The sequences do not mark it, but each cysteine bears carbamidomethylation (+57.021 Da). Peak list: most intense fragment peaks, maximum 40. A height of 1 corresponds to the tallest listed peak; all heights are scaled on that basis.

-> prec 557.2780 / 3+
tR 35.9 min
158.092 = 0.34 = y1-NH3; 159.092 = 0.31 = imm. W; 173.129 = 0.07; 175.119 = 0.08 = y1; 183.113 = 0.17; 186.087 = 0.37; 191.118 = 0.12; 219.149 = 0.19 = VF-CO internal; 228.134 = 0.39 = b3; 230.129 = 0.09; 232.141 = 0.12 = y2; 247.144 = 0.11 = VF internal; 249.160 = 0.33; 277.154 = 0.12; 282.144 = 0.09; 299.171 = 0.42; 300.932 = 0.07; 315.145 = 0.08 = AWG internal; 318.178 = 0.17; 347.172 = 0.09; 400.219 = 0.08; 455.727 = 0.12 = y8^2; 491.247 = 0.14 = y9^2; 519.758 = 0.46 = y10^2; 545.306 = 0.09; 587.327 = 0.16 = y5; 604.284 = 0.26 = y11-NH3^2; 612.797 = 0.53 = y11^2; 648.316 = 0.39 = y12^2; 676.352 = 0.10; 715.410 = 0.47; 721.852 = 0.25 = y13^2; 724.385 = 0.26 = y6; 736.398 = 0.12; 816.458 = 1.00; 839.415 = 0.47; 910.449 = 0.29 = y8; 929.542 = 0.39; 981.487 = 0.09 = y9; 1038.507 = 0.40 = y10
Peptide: GAVFAWGAGEHNQLGR
P(correct): 99%
Chemical formula: C74H108N24O21; Calculated mass: 1668.8121 Da; Precursor mass error: +0.1 ppm; Intensity explained: 51%; Precursor neutral mass: 1668.812 Da; Stretches of unproven order: G1-V3, G9-E10, N12-L14
Another precursor seems to contribute: NALTGLNIGGGK, charge 2, m/z 557.81; its peaks: 186.087 b2; 299.171 b3; 318.178 y4; 400.219 b4; 545.306 y6; 715.410 y8; 816.458 y9; 929.542 y10

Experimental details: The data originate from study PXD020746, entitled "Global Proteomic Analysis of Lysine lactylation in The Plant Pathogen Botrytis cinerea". Sample details: organism: Botrytis cinerea; strain: B05.10; material: mycelium; genotype: wild type; medium: YEPD; extract: anti-lactyllysine enriched tryptic peptides. The proteins were cleaved with trypsin. Which instrument and fragmentation? Q Exactive HF and HCD.